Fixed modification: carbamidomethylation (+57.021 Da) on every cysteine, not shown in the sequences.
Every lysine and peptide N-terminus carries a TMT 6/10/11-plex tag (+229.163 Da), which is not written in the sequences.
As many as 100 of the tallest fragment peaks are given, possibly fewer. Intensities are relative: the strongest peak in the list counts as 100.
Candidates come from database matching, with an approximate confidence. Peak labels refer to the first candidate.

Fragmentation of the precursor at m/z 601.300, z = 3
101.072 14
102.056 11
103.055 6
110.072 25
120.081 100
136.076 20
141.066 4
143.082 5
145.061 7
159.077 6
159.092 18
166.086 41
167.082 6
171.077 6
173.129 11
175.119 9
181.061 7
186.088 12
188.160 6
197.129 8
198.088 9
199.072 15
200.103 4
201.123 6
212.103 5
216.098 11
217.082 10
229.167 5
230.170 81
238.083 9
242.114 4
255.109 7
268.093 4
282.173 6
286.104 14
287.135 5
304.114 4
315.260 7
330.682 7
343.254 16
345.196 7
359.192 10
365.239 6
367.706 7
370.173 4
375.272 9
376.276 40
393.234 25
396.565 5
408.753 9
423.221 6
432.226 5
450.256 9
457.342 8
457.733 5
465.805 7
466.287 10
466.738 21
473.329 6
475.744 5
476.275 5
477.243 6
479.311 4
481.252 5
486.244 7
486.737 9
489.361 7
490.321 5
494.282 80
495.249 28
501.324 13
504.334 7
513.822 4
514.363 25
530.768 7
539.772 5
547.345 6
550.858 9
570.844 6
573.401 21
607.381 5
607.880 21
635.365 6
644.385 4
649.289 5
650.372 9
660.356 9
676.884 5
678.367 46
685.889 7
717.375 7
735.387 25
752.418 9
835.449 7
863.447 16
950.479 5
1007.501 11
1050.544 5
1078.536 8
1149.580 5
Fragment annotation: {"y1": 166.086, "y4": 495.249, "b1": 393.234, "b2": 494.282, "b4": 678.367, "b5": 735.387, "b6": 863.447, "b7": 950.479, "b8": 1007.501, "b9": 1078.536, "b10": 1149.580, "b2-H2O": 476.275, "b4-H2O": 660.356, "b5-H2O": 717.375, "a1": 365.239, "a2": 466.287, "a4": 650.372, "a6": 835.449, "a9": 1050.544, "internal SGA-H2O": 198.088, "internal GAA": 200.103, "internal SGA": 216.098, "internal PSG": 242.114, "internal SES-H2O": 286.104, "internal SGAA": 287.135, "internal SES": 304.114, "internal PSGQ": 370.173, "imm Q": 101.072, "imm E": 102.056, "imm F": 120.081, "imm Y": 136.076, "whole tag": 230.170}
Hits:
- YTPSGQSGAAASESLF | confident
Mods: only the fixed ones
Monoisotopic mass: 1800.8733 Da
Matched intensity: 51%
Bonds covered: 11 of 15
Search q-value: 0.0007
Protein match: Fructose-bisphosphate aldolase A (Aldoa, P05064)
Residues whose order the peaks leave open: P3-S4, A11-S12, E13-L15

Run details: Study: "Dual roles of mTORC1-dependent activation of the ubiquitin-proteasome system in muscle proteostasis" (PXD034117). Sample: Mus musculus. Conditions of this sample: material: skeletal muscle. The peptides come from proteins digested with trypsin. The instrument used was Q Exactive HF.